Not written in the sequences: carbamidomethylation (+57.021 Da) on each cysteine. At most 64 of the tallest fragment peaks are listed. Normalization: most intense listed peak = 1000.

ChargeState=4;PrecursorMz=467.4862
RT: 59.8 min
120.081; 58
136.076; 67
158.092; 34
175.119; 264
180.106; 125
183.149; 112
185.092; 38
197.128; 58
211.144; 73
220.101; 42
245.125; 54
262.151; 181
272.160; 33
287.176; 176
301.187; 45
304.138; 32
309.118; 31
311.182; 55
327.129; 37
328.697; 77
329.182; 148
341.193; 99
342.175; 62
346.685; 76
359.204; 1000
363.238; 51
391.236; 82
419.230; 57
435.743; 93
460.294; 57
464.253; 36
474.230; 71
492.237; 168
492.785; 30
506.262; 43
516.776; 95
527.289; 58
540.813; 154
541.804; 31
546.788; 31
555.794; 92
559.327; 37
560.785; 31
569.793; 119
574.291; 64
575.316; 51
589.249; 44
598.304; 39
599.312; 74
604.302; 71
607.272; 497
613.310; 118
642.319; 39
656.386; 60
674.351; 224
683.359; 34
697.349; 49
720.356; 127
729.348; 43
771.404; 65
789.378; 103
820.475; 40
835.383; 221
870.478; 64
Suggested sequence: DGK[Dimethyl]YDLDFK[Dimethyl]SPADPSR
P(correct): 85%
Modified residues: dimethylation on K3 and dimethylation on K9
Molecular formula: C83H127N21O28
Mass error: -0.1 ppm
Explained intensity: 62%
Backbone bonds with an ion: 10 of 15
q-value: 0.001
Source protein: Gamma-enolase (Eno2, P17183)
Fragment ions:
- imm(F), 120.08
- imm(Y), 136.08
- y1-NH3, 158.09
- y1, 175.12
- y3(2+), 180.11
- internal SP, 185.09
- y2-NH3, 245.13
- y2, 262.15
- a3, 301.19
- b5(2+), 304.14
- b3, 329.18
- y3-H2O, 341.19
- y3-NH3, 342.18
- y3, 359.20
- internal FK[Dimethyl]S, 391.24
- internal DFK[Dimethyl], 419.23
- y4, 474.23
- internal DFK[Dimethyl]S, 506.26
- y9(2+), 516.78
- b9-H2O(2+), 560.79
- b9(2+), 569.79
- y10(2+), 574.29
- b10-H2O(2+), 604.30
- b5, 607.27
- b10(2+), 613.31
- y6, 642.32
- b12(2+), 697.35
- b6, 720.36
- y7, 729.35
- b7, 835.38

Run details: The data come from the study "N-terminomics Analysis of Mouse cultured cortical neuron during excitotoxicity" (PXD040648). Taxonomy: Mus musculus. The study asks which neuronal proteins are proteolytically processed during glutamate-induced excitotoxicity, using N-terminomics (TAILS) on cultured mouse cortical neurons. Untreated neurons and neurons treated with 100 µM glutamate, with or without 20 µM calpeptin, for 30 or 240 min were differentially dimethyl-labelled and combined 1:1, in three biological replicates. These runs appear to be fractions of a calpeptin plus glutamate, 240 min, replicate 3 mix. Experimental condition: strain: C57BL/6; material: primary cortical neurons (embryonic, 7 days in vitro); medium: neurobasal medium with B27; extract: N-terminal peptide enrichment (TAILS); fraction: fraction 2. Proteins were digested with trypsin. Instrument = LTQ Orbitrap; fragmentation = HCD.